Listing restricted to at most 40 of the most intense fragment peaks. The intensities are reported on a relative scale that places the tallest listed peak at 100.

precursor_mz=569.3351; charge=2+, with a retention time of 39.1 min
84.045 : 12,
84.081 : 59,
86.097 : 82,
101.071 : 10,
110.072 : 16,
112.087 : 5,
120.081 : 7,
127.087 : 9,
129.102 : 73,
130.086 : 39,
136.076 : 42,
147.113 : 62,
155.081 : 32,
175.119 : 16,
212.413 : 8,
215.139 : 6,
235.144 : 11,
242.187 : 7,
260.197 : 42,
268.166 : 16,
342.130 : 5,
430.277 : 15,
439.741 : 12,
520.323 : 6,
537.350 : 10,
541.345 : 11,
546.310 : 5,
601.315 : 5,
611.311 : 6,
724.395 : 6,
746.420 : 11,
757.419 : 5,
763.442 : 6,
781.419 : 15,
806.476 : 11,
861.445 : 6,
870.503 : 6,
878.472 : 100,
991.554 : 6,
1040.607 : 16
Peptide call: PGLLRPEDLK
Conf.: confident
Competing matches: none close
PTMs: none
Calculated mass: 1136.6554 Da
Mass error: +0.3 ppm
Explained intensity: 77%
Bonds covered: 8 of 9
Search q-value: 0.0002
Source protein: Uncharacterized protein (HYPDE_39323, N0B7F2)
Position in protein: 2-11
Residues whose order the peaks leave open: P6-E7
Annotation:
84.045 : 12 "imm. E-H2O",
84.081 : 59 "imm. K-NH3",
86.097 : 82 "imm. L/I",
101.071 : 10 "n/a",
110.072 : 16 "n/a",
112.087 : 5 "imm. R-NH3",
120.081 : 7 "n/a",
127.087 : 9 "a2",
129.102 : 73 "y1-H2O",
130.086 : 39 "y1-NH3",
136.076 : 42 "n/a",
147.113 : 62 "y1",
155.081 : 32 "b2",
175.119 : 16 "n/a",
212.413 : 8 "n/a",
215.139 : 6 "n/a",
235.144 : 11 "n/a",
242.187 : 7 "y2-H2O",
260.197 : 42 "y2",
268.166 : 16 "b3",
342.130 : 5 "internal-PED",
430.277 : 15 "n/a",
439.741 : 12 "b8++",
520.323 : 6 "b5-NH3",
537.350 : 10 "b5",
541.345 : 11 "n/a",
546.310 : 5 "n/a",
601.315 : 5 "y5",
611.311 : 6 "n/a",
724.395 : 6 "n/a",
746.420 : 11 "b7-NH3",
757.419 : 5 "y6",
763.442 : 6 "b7",
781.419 : 15 "n/a",
806.476 : 11 "n/a",
861.445 : 6 "b8-NH3",
870.503 : 6 "y7",
878.472 : 100 "b8",
991.554 : 6 "b9",
1040.607 : 16 "y9"

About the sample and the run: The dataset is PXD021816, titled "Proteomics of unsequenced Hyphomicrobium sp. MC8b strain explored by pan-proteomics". Sample source (organism): Hyphomicrobium sp. MC8b. Experimental condition: strain: MC8b; material: cells; medium: mineral minimal medium; time: exponential phase; genome: PRJEB40967. The proteins had been digested by trypsin. Instrument = Q Exactive HF.